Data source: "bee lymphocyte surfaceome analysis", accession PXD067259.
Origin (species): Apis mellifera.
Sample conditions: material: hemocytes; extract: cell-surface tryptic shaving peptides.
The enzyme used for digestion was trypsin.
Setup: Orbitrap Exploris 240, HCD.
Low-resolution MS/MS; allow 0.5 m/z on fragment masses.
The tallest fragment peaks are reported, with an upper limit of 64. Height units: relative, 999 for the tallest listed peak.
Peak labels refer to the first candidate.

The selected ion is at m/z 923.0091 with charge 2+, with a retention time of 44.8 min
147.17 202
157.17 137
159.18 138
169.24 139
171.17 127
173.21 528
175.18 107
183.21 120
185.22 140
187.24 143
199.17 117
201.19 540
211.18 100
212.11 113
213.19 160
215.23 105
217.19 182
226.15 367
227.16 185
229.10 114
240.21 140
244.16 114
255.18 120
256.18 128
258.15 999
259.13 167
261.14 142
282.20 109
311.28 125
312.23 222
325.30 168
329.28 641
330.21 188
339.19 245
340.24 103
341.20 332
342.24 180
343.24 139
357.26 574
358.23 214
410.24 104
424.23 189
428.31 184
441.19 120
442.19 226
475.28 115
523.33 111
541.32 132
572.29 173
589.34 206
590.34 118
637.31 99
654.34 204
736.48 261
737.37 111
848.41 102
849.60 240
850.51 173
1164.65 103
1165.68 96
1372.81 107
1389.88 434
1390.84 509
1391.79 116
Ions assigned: y1+ at 147.17, a2+ at 173.21, b2-H2O+ at 183.21, b2+ at 201.19, b3-H2O+ at 240.21, b3+ at 258.15, a4+ at 329.28, b4-H2O+ at 339.19, b4+ at 357.26, a5+ at 428.31, y4+ at 475.28, y5+ at 589.34, y6+ at 736.48, y6+ iso1 at 737.37, y7+ at 849.60, y10+ at 1164.65, y12-NH3+ at 1372.81, y12+ at 1389.88
Proposed peptide: SIGVVPQDTVLFNNTIK
How sure: confident
Elemental formula: C83H137N21O26
Error: -0.4 ppm
Matched intensity: 44%
Cleavages seen: 10 of 16
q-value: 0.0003
Protein: ATP-binding cassette sub-family B member 6 (LOC726867, A0A7M7G0A0)
Residues: 658-674